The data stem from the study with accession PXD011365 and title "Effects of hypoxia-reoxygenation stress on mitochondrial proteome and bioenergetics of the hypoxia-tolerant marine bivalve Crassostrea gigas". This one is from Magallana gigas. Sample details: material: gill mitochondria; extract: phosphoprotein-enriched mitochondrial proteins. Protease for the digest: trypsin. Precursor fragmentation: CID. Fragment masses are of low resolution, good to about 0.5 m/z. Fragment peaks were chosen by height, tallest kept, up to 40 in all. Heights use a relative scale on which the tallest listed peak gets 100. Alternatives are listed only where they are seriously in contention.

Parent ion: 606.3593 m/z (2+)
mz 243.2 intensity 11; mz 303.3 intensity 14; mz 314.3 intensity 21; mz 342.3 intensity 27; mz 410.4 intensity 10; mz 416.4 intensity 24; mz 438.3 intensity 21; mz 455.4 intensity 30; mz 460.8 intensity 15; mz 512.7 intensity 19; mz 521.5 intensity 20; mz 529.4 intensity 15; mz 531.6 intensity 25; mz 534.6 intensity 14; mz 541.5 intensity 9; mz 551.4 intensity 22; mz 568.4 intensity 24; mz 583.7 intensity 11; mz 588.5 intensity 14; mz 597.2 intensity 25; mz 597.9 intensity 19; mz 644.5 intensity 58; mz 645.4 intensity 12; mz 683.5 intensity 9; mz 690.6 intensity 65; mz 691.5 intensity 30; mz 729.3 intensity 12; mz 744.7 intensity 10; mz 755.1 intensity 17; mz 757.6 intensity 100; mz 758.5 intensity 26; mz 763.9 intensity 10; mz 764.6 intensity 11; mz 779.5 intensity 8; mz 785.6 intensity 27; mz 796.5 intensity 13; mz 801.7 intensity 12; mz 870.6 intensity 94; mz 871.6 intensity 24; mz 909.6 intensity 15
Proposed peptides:
* AGNVILDLIQR (confidence 99%)
Modifications: none
Matched intensity: 60%
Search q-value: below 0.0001
Measured neutral mass: 1210.704 Da
Assignments:
  243.2 b3+
  303.3 y2+
  314.3 a4+
  342.3 b4+
  416.4 y3+
  438.3 b5-NH3+
  455.4 b5+
  529.4 y4+
  551.4 b6-NH3+
  568.4 b6+
  644.5 y5+
  645.4 y5+ iso1
  683.5 b7+
  757.6 y6+
  758.5 y6+ iso1
  779.5 b8-NH3+
  796.5 b8+
  870.6 y7+
  871.6 y7+ iso1
  909.6 b9+